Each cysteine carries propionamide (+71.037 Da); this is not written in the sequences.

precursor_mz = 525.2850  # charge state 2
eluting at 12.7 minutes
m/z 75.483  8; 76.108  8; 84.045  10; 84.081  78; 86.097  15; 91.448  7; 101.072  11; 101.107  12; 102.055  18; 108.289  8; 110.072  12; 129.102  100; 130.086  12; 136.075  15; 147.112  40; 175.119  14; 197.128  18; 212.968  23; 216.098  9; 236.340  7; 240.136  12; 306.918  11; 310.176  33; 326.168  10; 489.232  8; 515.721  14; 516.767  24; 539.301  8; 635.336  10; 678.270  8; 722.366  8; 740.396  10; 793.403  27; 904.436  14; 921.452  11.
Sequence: KQASPVEYK (prob. 99%)
Monoisotopic mass: 1048.5553 Da
Share of listed intensity explained: 73%
Bond coverage: 6 of 8
From protein: Calnexin (CANX, A7Z066)
Residues: 508-516
Species: Bos taurus
Measured neutral mass: 1048.555 Da
Marked peaks:
84.05  immonium E-H2O
84.08  immonium K-NH3
101.07  immonium Q
101.11  a1+
102.06  immonium E
129.10  y1-H2O+
130.09  y1-NH3+
136.08  immonium Y
147.11  y1+
240.14  b2-NH3+
310.18  y2+
326.17  PVE internal
489.23  PVEY internal
516.77  precursor-NH3++
635.34  y5+
722.37  y6+
740.40  b7+
793.40  y7+
904.44  y8-NH3+
921.45  y8+

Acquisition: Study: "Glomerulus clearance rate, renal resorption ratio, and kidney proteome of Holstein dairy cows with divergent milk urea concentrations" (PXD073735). This one is from Bos taurus. The peptides come from proteins digested with trypsin. The experiment used Q Exactive HF as its mass spectrometer.